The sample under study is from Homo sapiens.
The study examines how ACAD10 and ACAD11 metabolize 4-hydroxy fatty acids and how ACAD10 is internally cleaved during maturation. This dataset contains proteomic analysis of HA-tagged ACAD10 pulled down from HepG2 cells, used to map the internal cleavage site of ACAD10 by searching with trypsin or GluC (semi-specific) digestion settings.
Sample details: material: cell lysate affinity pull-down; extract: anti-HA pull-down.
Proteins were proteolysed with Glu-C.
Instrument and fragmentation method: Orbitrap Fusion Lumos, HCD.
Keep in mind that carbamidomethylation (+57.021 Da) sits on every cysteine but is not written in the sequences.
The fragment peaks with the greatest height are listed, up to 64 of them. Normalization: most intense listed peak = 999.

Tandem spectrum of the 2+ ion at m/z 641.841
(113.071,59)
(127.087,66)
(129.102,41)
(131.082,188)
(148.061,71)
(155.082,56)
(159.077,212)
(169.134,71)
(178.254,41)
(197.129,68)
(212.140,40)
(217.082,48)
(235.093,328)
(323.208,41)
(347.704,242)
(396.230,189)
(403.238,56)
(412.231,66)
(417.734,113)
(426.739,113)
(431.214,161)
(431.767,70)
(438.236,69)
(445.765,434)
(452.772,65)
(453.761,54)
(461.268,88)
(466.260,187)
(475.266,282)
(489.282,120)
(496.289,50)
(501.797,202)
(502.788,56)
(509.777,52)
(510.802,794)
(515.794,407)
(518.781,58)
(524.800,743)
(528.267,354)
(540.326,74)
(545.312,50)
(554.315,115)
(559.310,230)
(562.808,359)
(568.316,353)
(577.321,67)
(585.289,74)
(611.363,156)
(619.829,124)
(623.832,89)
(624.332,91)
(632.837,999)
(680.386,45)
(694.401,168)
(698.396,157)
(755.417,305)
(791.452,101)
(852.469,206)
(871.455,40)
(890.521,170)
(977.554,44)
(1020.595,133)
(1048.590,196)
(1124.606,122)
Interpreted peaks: 148.06 (y1 +E), 235.09 (y2 +S), 431.21 (y4 +PV), 528.27 (y5 +P), 585.29 (y6 +G), 871.46 (y9 +KAS), 1124.61 (y11 +PR), 562.81 (y11++), 159.08 (b2 +GT), 412.23 (b4 +PR), 540.33 (b5 +K), 611.36 (b6 +A), 698.40 (b7 +S), 755.42 (b8 +G), 852.47 (b9 +P), 426.74 (b9++), 475.27 (b10++ +P), 1048.59 (b11 +V), 524.80 (b11++), 568.32 (b12++ +S), 217.08 (y2-H2O), 680.39 (b7-H2O), 417.73 (b9-H2O++), 466.26 (b10-H2O++), 515.79 (b11-H2O++), 559.31 (b12-H2O++), 131.08 (a2), 1020.60 (a11), 632.84 (prec-H2O++), 127.09 (int. GP-CO), 155.08 (int. GP), 169.13 (int. PV-CO), 197.13 (int. PV)
ID: GTPRKASGPPVSE - confident, 99%
Modifications: none
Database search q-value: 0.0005
Precursor neutral mass: 1281.667 Da
Termini: one end was not made by the enzyme
Residues the ladder does not order: G1-T2, P3-R4